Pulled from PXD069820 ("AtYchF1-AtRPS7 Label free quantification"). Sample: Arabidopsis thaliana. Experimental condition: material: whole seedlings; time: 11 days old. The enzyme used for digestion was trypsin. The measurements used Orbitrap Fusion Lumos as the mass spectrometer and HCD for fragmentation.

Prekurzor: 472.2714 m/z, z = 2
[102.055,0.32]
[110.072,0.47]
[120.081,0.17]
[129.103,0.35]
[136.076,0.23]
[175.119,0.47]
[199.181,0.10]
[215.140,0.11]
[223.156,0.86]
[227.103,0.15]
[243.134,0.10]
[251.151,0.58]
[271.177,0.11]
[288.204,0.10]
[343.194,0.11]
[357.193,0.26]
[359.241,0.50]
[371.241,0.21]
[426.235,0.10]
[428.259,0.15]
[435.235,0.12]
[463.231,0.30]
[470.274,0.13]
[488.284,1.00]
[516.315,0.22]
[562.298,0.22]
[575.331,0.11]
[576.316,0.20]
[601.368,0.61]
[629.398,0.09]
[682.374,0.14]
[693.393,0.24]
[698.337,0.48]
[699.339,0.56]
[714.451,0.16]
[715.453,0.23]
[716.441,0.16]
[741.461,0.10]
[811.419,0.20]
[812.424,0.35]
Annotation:
110.072 → immonium H
223.156 → a2
251.151 → b2
357.193 → b6 2+
435.235 → a4
463.231 → b4
562.298 → internal-PDLHV
576.316 → b5
693.393 → y6
Suggested sequence: HIPDLHVL
Assignment confidence: fairly high, 95%
Competing matches: n/a
Mods: none; Formula: C44H70N12O11; Mass error: -0.5 ppm; Intensity explained: 29%; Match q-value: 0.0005; Neutral mass: 942.528 Da; Order not fixed by the main ion series: H1-I2, P3-D4, V7-L8